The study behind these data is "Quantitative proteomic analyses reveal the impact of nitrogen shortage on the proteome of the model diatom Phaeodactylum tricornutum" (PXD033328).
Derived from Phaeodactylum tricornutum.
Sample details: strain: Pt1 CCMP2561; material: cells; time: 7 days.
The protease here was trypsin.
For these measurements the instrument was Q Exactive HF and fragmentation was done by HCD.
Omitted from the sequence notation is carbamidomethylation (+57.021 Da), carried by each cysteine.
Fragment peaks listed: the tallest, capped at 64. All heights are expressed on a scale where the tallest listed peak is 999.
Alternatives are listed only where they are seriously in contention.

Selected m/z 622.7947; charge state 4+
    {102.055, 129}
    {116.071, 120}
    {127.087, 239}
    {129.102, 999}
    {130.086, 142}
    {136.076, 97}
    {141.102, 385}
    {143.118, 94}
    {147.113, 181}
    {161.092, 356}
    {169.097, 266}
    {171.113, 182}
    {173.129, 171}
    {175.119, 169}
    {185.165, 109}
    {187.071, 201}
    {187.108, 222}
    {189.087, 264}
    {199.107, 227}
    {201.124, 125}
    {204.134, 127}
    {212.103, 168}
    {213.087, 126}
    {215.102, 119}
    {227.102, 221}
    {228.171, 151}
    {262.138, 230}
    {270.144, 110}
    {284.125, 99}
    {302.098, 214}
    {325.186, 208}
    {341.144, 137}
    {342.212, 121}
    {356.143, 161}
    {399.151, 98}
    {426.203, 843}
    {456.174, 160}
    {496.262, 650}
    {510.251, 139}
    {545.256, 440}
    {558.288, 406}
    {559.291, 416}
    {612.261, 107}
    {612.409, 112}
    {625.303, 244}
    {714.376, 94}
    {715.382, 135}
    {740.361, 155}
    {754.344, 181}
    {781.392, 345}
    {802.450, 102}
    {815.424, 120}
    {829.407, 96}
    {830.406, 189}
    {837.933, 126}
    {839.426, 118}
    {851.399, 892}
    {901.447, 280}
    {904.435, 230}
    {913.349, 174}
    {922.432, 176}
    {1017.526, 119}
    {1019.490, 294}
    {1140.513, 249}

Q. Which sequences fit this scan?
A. KVPNEDGVGEDVETPAPEEPHSR
Chance of being right: 0.98
Other candidates: nothing close

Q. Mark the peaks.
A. 102.055 is imm E; 175.119 is y(1); 228.171 is b(2); 270.144 is int(TPA); 302.098 is int(EDG); 341.144 is int(PNE); 356.143 is int(PEE); 426.203 is y(7)²⁺; 456.174 is int(PNED); 496.262 is y(4); 510.251 is y(9)²⁺; 612.261 is int(PNEDGV); 625.303 is y(5); 740.361 is b(7); 754.344 is y(6); 839.426 is b(8); 851.399 is y(7); 922.432 is y(8); 1019.490 is y(9); 1140.513 is b(11)

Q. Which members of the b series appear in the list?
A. b2, b7, b8 and b11.

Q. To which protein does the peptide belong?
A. CSD domain-containing protein (PHATRDRAFT_47905, B7G5B5), residues 91 to 113.

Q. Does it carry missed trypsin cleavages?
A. Cleavage was missed after K1, for a total of 1.